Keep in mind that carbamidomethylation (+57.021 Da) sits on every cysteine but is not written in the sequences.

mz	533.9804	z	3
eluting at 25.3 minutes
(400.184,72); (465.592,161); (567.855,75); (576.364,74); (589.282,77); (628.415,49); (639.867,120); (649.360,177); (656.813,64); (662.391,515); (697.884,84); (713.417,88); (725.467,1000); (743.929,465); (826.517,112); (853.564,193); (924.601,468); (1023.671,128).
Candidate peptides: {"IYGDQVAKPGAIIVR": "very strong, 99%"}
PTMs: none; Formula: C73H122N20O20; Calculated mass: 1598.9144 Da; Explained intensity: 80%; Backbone bonds with an ion: 9 of 14; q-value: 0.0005; Observed mass: 1598.919 Da
Peaks accounted for: y_7 (725.467), y_13++ (662.391), y_9 (924.601), y_14++ (743.929), y_8 (853.564), y_10 (1023.671), b_14++ (713.417), y_11-NH3++ (567.855), y_11++ (576.364), internal GDQV (400.184), y_6 (628.415)

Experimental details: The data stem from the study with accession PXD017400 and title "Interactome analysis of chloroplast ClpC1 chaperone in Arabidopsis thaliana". The sample was prepared from Arabidopsis thaliana. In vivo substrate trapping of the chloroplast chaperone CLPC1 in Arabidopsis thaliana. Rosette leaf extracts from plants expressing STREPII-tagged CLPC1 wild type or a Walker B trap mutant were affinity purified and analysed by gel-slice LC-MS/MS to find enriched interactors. Recorded for this sample: material: rosette leaf, StrepTactin affinity eluate. Digest: trypsin. Tandem mass spectra were obtained on Q Exactive.